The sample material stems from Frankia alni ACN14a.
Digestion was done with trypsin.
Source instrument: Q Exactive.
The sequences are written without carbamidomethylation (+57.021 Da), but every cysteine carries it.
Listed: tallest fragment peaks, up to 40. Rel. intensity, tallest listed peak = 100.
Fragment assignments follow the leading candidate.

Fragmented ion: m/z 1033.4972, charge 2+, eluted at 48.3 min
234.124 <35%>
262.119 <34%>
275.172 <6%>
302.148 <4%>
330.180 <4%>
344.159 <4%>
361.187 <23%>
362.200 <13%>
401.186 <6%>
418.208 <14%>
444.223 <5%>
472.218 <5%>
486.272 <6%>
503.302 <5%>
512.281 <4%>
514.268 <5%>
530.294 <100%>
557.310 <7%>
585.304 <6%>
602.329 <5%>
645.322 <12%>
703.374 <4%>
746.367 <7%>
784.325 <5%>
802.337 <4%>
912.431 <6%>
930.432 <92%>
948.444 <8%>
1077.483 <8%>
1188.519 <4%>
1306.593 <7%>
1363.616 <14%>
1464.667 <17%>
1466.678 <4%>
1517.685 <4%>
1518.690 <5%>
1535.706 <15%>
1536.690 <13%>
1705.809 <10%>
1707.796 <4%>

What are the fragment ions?
275.172 is y3 | 362.200 is y4 | 530.294 is y6 | 645.322 is y7 | 746.367 is y8 | 948.444 is y9 | 1077.483 is y10 | 1306.593 is y12 | 1363.616 is y13 | 1464.667 is y14 | 1535.706 is y15 | 1705.809 is y17 | 262.119 is b2 | 361.187 is b3 | 418.208 is b4 | 602.329 is b6 | 703.374 is b7 | 1536.690 is b14 | 512.281 is y6-H2O | 930.432 is y9-H2O | 1188.519 is y11-NH3 | 1517.685 is y15-H2O | 344.159 is b3-NH3 | 401.186 is b4-NH3 | 514.268 is b5-NH3 | 585.304 is b6-NH3 | 1518.690 is b14-H2O | 234.124 is a2

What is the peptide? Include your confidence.
NFVGLATGTQEW[Oxidation]TDPASGAK
Chance of being right: 0.90
Close rivals: nothing close

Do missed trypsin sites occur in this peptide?
Zero missed sites.